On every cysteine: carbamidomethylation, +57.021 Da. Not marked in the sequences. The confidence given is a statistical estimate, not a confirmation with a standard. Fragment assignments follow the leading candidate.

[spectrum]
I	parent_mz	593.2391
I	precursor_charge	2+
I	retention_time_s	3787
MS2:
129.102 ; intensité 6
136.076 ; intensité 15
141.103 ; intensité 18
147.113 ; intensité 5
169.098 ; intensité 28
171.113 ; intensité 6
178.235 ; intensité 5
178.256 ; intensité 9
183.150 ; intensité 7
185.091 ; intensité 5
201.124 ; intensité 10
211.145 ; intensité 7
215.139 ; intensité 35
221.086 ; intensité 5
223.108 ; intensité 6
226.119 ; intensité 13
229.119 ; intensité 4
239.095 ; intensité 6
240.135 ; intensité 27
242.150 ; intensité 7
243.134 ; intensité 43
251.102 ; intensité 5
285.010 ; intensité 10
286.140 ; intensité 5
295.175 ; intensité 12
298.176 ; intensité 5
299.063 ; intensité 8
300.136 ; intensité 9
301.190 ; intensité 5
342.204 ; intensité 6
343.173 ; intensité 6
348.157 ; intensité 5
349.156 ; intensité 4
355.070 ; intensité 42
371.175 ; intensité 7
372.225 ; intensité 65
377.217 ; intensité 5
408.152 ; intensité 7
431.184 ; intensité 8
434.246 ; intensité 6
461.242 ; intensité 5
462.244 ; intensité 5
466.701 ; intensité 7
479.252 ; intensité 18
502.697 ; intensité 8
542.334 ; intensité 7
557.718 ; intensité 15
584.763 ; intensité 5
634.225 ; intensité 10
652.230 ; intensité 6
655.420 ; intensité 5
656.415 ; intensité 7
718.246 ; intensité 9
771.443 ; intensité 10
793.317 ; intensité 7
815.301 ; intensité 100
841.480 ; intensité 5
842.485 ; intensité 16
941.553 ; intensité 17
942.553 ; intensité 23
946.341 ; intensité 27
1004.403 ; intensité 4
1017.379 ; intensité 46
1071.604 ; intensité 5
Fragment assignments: 718.25 is y7+, 815.30 is y8+ +P, 946.34 is y9+ +M, 1017.38 is y10+ +A, 169.10 is b2+ +AP, 240.14 is b3+ +A, 371.18 is b4+ +M, 1004.40 is b11+, 141.10 is a2+, 300.14 is int. PAM, 136.08 is imm(Y)
Assignment: APAMPPGGGMDY plus a sodium ion in place of a proton (+21.982 Da), site not determined, low, 40%
Precursor neutral mass: 1184.464 Da

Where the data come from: Material from Moorella thermoacetica ATCC 39073 was analysed. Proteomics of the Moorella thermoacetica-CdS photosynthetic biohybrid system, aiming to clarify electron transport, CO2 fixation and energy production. Sample details: strain: ATCC 39073. Peptides were generated by digestion with trypsin. The measurements used Orbitrap Fusion Lumos as the mass spectrometer and HCD for fragmentation.